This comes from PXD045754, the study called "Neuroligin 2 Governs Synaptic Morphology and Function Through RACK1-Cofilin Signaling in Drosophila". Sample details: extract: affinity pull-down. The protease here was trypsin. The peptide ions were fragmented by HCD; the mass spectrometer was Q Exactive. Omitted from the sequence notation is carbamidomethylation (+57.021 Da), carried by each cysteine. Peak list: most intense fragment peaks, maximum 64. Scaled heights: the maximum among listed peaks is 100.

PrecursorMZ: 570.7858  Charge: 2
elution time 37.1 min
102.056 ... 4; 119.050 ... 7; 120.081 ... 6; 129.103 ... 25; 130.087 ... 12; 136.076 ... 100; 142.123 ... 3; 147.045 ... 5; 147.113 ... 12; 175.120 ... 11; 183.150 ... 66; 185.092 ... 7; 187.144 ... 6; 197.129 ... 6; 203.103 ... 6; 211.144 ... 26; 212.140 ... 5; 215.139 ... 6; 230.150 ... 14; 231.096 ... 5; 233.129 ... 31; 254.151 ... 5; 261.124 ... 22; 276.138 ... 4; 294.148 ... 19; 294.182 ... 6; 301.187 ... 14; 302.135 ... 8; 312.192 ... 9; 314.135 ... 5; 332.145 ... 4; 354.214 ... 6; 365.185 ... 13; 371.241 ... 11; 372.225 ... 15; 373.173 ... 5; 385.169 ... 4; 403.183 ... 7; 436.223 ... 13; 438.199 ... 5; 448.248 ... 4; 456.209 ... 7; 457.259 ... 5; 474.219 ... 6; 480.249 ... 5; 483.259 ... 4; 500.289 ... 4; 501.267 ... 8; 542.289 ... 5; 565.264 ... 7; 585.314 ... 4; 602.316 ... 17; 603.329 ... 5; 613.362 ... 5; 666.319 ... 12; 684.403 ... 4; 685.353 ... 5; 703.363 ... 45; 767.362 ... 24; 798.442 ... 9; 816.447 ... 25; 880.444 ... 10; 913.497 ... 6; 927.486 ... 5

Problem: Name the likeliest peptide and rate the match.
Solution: YPLTTEAAM(ox)K, probability 99%

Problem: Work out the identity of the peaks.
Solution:
y1	147.11
y2	294.15
y3	365.19
y4	436.22
y5	565.26
y6	666.32
y7	767.36
y8	880.44
b2	261.12
y1-H2O	129.10
y1-NH3	130.09
y2-CH4SO	230.15
y2-H2O	276.14
y3-CH4SO	301.19
y4-CH4SO	372.23
y5-CH4SO	501.27
y6-CH4SO	602.32
y7-CH4SO	703.36
y8-CH4SO	816.45
y9-CH4SO	913.50
y9-H2O++	480.25
a2	233.13
PLT-H2O internal	294.18
TEA internal	302.14
PLT internal	312.19
TTE-H2O internal	314.14
TTE internal	332.15
TEAA internal	373.17
TTEA internal	403.18
immonium E	102.06
immonium Y	136.08

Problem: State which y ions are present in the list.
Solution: y1, y2, y3, y4, y5, y6, y7 and y8.

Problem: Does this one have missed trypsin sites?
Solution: The peptide contains none.

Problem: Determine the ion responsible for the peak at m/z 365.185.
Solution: Assignment for m/z 365.185: y3, i.e. the last 3 residues (AMK), charge 1+.